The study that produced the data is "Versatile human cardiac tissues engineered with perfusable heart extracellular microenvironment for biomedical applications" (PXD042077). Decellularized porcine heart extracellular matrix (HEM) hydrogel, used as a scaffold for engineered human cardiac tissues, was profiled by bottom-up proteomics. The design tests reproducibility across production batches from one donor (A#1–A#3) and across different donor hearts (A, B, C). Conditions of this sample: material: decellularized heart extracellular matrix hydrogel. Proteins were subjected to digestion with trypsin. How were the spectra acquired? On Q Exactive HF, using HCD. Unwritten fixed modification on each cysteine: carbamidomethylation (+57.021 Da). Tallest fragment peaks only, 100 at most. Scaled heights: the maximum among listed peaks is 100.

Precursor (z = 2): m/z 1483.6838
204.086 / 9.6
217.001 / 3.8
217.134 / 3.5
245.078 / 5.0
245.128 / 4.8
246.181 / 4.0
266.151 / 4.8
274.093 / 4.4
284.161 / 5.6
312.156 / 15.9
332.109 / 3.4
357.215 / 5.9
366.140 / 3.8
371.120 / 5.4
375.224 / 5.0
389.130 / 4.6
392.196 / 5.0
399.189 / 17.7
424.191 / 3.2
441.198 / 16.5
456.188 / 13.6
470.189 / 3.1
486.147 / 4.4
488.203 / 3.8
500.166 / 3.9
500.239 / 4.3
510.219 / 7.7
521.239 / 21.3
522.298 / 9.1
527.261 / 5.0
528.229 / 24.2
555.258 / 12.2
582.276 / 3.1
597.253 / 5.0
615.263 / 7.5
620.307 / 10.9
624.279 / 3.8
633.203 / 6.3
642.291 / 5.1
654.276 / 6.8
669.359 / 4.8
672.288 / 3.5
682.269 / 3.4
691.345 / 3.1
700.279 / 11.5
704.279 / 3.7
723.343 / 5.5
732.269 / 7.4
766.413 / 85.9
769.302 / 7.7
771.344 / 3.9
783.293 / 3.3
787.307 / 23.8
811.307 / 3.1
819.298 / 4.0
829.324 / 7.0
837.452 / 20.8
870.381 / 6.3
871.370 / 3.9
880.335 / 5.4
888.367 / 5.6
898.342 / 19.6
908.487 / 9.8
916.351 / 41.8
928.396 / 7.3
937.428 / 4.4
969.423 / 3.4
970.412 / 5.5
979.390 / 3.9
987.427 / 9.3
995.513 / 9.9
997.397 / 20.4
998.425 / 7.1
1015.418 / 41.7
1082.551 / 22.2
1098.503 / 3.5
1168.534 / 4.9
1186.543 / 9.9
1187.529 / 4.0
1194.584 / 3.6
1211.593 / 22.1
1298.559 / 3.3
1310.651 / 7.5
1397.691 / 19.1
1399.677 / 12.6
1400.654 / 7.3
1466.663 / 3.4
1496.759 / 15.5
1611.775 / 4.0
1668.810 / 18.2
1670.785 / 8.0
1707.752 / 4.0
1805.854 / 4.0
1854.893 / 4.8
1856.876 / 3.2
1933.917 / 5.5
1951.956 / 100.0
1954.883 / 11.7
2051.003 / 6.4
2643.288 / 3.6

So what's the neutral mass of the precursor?
The expression (m/z − 1.00728) × 2 evaluates to 2965.353 Da.

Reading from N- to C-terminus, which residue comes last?
Residue: lysine (K).

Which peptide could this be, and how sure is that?
SPVDESGDEVPWGDVSVESSAAPFFEVK
Certainty: 99%

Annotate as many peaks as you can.
1951.96 is y18 | 766.41 is y6 | 916.35 is b9 | 1015.42 is b10 | 528.23 is b5 | 787.31 is b8 | 1082.55 is y10 | 1211.59 is y11 | 521.24 is PFFE internal | 837.45 is y7 | 997.40 is b10-H2O | 898.34 is b9-H2O | 1397.69 is y13 | 1668.81 is y16 | 399.19 is b4 | 441.20 is PVDE internal | 312.16 is PVD internal | 1496.76 is y14 | 456.19 is PWGD internal | 555.26 is PWGDV internal | 620.31 is PFFEV internal | 995.51 is y9 | 908.49 is y8 | 987.43 is a10 | 522.30 is y4 | 510.22 is b5-H2O | 769.30 is b8-H2O | 1310.65 is y12 | 615.26 is b6 | 654.28 is b7-H2O | 2051.00 is y19 | 357.22 is y3-H2O | 284.16 is b3 | 1933.92 is y18-H2O | 642.29 is PWGDVS internal | 375.22 is y3 | 597.25 is b6-H2O | 392.20 is PFF internal | 245.08 is DE internal | 669.36 is y5 | 245.13 is PF internal | 1854.89 is y17 | 266.15 is b3-H2O | 389.13 is DESG internal | 246.18 is y2 | 1611.78 is y15 | 217.13 is PF-CO internal | 672.29 is b7 | 332.11 is DES internal | 1298.56 is b12

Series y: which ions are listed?
y2, y3, y4, y5, y6, y7, y8, y9, y10, y11, y12, y13, y14, y15, y16, y17, y18 and y19.

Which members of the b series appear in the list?
b3, b4, b5, b6, b7, b8, b9, b10 and b12.

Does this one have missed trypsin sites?
None.